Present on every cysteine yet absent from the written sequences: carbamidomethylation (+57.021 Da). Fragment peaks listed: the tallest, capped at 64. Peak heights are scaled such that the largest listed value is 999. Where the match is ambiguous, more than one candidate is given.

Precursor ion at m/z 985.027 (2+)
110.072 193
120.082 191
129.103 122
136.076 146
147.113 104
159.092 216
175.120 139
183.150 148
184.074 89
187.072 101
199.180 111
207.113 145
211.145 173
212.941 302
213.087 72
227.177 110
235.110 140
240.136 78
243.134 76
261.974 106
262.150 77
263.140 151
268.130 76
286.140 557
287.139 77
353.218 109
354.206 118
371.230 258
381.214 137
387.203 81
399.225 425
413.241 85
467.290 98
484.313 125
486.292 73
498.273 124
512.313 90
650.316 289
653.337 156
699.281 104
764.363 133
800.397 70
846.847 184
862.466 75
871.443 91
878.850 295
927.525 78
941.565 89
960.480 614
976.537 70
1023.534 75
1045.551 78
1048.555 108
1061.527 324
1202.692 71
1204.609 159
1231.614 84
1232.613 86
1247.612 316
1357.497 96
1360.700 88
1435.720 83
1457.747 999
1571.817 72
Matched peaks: y1 +K (147.113) | y6 (650.316) | y7 +N (764.363) | y9 +PV (960.480) | y10 +T (1061.527) | y11 +W (1247.612) | y12 +I (1360.700) | y13 +P (1457.747) | b2 +EG (187.072) | b3 +V (286.140) | b4 +I (399.225) | b5 +L (512.313) | y1-H2O (129.103) | b3-H2O (268.130) | b4-H2O (381.214) | a4 (371.230) | a5 (484.313) | int LP-CO (183.150) | int IL-CO (199.180) | int SF-CO (207.113) | int LP (211.145) | int IL (227.177) | int SF (235.110) | int PIWT (498.273) | Imm-F (120.082) | Imm-W (159.092)
Possible identities:
1) EGVILPIWTPVNPSFGDK (prob. 0.99)
PTMs: none | Formula: C93H141N21O26 | Calculated mass: 1968.0357 Da | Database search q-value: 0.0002 | Protein match: Sodium calcium exchanger 1h (slc8a1a, Q32SG8) | Position in protein: 61-78 | Neutral mass: 1968.039 Da | Order not fixed by the main ion series: E1-G2, P10-V11, P13-D17

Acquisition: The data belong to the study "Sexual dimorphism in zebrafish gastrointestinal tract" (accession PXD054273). Organism: Danio rerio. Sample details: material: gastrointestinal tract. The proteins were cleaved with trypsin. Setup: Q Exactive HF, HCD.